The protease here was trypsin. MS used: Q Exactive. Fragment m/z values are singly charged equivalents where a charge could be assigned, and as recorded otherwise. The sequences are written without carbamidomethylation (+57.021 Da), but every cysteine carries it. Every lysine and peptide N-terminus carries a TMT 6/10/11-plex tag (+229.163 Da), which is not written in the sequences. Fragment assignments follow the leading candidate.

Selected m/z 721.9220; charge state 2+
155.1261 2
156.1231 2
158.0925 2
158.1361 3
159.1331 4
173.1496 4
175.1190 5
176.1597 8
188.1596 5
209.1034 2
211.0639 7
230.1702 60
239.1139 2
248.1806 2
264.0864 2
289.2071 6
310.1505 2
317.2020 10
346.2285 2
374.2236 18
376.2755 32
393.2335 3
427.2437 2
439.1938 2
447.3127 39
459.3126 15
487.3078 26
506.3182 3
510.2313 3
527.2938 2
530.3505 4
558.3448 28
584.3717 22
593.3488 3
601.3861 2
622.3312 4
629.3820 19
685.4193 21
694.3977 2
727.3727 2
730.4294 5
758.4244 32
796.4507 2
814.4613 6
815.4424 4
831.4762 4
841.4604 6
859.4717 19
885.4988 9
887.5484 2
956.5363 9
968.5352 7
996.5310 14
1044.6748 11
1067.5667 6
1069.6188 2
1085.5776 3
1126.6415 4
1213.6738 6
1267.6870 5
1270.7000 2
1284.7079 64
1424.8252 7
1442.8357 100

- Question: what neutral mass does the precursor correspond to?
  1441.829 Da, found by subtracting 1.00728 from the m/z and multiplying the difference by 2.

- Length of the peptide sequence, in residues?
  The peptide has 10 residues.

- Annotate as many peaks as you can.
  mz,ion
209.1034,int. HA
230.1702,cleaved tag
239.1139,int. TH
289.2071,a1
310.1505,int. THA
317.2020,b1
346.2285,a2
374.2236,b2
376.2755,y1
439.1938,int. AETH
447.3127,y2
459.3126,a3
487.3078,b3
530.3505,a4
558.3448,b4
584.3717,y3
601.3861,a5
629.3820,b5
685.4193,y4
730.4294,a6
758.4244,b6
796.4507,y5-H2O
814.4613,y5
831.4762,a7
841.4604,b7-H2O
859.4717,b7
885.4988,y6
956.5363,y7
968.5352,a8
996.5310,b8
1067.5667,b9
1069.6188,y8
1126.6415,y9
1442.8357,prec

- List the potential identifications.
  SGLAAETHAK
Probability correct: 0.99

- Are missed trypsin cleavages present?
  None present.

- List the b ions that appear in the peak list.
  b1, b2, b3, b4, b5, b6, b7, b8 and b9.

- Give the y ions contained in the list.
  y1, y2, y3, y4, y5, y6, y7, y8 and y9.

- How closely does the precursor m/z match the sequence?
  The calculated m/z equals 721.9220; accordingly, the error equals 0.0 ppm.